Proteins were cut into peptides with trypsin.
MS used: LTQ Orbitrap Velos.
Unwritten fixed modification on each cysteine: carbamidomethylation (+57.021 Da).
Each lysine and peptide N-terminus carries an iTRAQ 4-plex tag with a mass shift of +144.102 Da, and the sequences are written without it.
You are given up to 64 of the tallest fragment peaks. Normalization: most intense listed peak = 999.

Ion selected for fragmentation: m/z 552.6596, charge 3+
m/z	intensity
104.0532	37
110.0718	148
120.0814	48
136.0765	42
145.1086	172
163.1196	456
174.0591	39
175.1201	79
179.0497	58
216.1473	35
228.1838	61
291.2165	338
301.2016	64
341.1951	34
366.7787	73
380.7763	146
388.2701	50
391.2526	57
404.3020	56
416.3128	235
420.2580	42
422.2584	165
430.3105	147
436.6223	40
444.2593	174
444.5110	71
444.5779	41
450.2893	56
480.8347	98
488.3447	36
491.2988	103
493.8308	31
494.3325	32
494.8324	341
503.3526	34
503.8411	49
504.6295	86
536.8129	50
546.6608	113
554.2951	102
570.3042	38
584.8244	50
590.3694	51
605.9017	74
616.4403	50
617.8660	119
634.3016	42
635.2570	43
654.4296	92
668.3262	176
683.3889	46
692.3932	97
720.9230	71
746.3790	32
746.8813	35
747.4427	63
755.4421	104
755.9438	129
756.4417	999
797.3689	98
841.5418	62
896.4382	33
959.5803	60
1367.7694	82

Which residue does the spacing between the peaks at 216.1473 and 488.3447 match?
With a residue mass of 272.1970, lysine (K) with an iTRAQ 4-plex tag matches the gap of 272.1974.

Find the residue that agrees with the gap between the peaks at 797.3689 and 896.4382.
The gap is 99.0693, which matches valine (V), residue mass 99.0684.

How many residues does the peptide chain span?
Residue count: 9.

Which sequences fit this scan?
AKKVEDMMK (confidence 0.99)

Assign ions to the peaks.
* 291.2165 = y1
* 422.2584 = y2
* 668.3262 = y4
* 797.3689 = y5
* 896.4382 = y6
* 584.8244 = y7++
* 720.9230 = y8++
* 216.1473 = b1
* 488.3447 = b2
* 380.7763 = b3++
* 430.3105 = b4++
* 494.8324 = b5++
* 617.8660 = b7++
* 683.3889 = b8++
* 546.6608 = parent-H2O+++
* 104.0532 = immonium M
* 145.1086 = intact tag

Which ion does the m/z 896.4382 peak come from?
The signal at m/z 896.4382 corresponds to y6, namely the last 6 residues (VEDMMK), charge 1+.

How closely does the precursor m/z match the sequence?
The mass error is -1.7 ppm, as the calculated m/z is 552.6605.

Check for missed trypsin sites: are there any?
Yes, 2; the enzyme did not cut after K2 and K3.

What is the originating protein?
Elongation factor 2 (EEF2, P13639), residues 250 to 258.